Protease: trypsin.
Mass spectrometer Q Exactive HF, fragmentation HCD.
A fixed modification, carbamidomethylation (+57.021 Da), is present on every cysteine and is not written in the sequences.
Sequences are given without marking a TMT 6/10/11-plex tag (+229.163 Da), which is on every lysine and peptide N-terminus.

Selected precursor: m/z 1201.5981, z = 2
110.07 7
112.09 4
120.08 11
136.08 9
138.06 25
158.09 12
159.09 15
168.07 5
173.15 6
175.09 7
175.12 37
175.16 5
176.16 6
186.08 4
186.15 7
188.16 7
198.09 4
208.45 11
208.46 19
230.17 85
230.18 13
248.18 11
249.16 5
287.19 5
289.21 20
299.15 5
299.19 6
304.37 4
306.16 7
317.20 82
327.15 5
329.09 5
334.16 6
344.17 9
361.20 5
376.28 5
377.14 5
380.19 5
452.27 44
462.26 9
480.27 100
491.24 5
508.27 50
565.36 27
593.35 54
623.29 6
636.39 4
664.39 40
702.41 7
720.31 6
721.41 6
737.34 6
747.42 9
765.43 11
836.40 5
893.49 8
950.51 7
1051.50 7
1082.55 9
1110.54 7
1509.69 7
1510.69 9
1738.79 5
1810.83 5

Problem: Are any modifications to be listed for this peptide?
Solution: No, nothing to report.

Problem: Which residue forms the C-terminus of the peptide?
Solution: Arginine (R).

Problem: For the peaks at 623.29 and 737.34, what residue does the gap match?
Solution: The difference is 114.05, which corresponds to asparagine (N), residue mass 114.04.

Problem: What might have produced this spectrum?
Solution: SYIATQGCLQNTVNDFWR (confidence 0.99)

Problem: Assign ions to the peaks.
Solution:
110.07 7 unknown
112.09 4 immonium R-NH3
120.08 11 immonium F
136.08 9 immonium Y
138.06 25 unknown
158.09 12 y1-NH3+
159.09 15 immonium W
168.07 5 unknown
173.15 6 unknown
175.09 7 unknown
175.12 37 y1+
175.16 5 unknown
176.16 6 unknown
186.08 4 unknown
186.15 7 unknown
188.16 7 unknown
198.09 4 unknown
208.45 11 unknown
208.46 19 unknown
230.17 85 cleaved tag
230.18 13 unknown
248.18 11 unknown
249.16 5 unknown
287.19 5 unknown
289.21 20 a1+
299.15 5 unknown
299.19 6 unknown
304.37 4 unknown
306.16 7 int(FW-CO)
317.20 82 b1+
327.15 5 unknown
329.09 5 unknown
334.16 6 int(FW)
344.17 9 y2-NH3+
361.20 5 y2+
376.28 5 unknown
377.14 5 int(NDF)
380.19 5 unknown
452.27 44 a2+
462.26 9 b2-H2O+
480.27 100 b2+
491.24 5 y3-NH3+
508.27 50 y3+
565.36 27 a3+
593.35 54 b3+
623.29 6 y4+
636.39 4 a4+
664.39 40 b4+
702.41 7 unknown
720.31 6 y5-NH3+
721.41 6 unknown
737.34 6 y5+
747.42 9 b5-H2O+
765.43 11 b5+
836.40 5 y6+
893.49 8 b6+
950.51 7 b7+
1051.50 7 y8+
1082.55 9 a8+
1110.54 7 b8+
1509.69 7 y12+
1510.69 9 y12+ 13C
1738.79 5 y14+
1810.83 5 unknown

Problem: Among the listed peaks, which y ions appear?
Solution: y1, y2, y3, y4, y5, y6, y8, y12 and y14.

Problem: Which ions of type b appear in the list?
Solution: b1, b2, b3, b4, b5, b6, b7 and b8.

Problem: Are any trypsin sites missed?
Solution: None present.

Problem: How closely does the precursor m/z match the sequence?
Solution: Against the calculated m/z of 1201.5917, the error is +5.4 ppm.